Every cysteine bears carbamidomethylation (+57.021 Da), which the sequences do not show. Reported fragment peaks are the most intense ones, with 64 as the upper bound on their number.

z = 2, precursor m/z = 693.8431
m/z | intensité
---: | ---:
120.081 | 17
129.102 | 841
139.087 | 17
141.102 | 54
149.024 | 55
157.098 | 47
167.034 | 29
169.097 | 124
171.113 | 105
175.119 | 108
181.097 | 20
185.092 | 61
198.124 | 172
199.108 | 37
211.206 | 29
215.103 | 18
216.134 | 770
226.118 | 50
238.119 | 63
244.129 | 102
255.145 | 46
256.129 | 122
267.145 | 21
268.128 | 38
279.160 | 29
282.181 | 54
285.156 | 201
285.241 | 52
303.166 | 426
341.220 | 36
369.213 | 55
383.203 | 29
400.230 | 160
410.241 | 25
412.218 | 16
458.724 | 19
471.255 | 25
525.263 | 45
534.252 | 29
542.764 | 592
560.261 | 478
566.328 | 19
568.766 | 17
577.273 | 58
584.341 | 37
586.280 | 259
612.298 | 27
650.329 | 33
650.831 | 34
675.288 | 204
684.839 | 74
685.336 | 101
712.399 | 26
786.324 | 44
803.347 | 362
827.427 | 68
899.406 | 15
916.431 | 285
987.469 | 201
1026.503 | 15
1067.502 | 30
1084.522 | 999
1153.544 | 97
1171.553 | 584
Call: SKSPALQDCPQR - 99%
Molecular formula: C56H95N19O20S
Calculated monoisotopic mass: 1385.6721 Da
Precursor error: -0.4 ppm
Cleavages seen: 10 of 11
Neutral mass: 1385.672 Da
Residues whose order the peaks leave open: P4-A5
Peak identities:
141.102,internal-PA-CO
157.098,internal-SP-CO
169.097,internal-PA
175.119,y1
185.092,internal-SP
198.124,b2-H2O
199.108,b2-NH3
216.134,b2
226.118,internal-PQ
238.119,internal-SPA-H2O
256.129,internal-SPA
282.181,internal-PAL
285.156,b3-H2O
303.166,b3
369.213,internal-SPAL
383.203,y3-NH3
400.230,y3
410.241,internal-PALQ
458.724,y7++
471.255,b5
525.263,internal-PALQD
542.764,b10++
560.261,y4
566.328,b6-H2O
577.273,y10-H2O++
584.341,b6
586.280,y10++
650.329,y11++
650.831,y11++ iso1
675.288,y5
684.839,parent-H2O++
685.336,parent-NH3++
712.399,b7
786.324,y6-NH3
803.347,y6
827.427,b8
899.406,y7-NH3
916.431,y7
1153.544,y10-H2O
1171.553,y10

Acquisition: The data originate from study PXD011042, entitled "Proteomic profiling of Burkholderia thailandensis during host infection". Organisms in this study: Homo sapiens and Burkholderia thailandensis. Click reaction with biotin-alkyne and streptavidin enrichment; short SDS-PAGE lane cut into 10 bands, in-gel trypsin digestion; nanoLC C18 coupled to Q Exactive, data-dependent top-15, label-free spectral counting. Recorded for this sample: extract: total lysate (input); fraction: gel band 9. The digesting enzyme was trypsin. Acquisition was done on Q Exactive.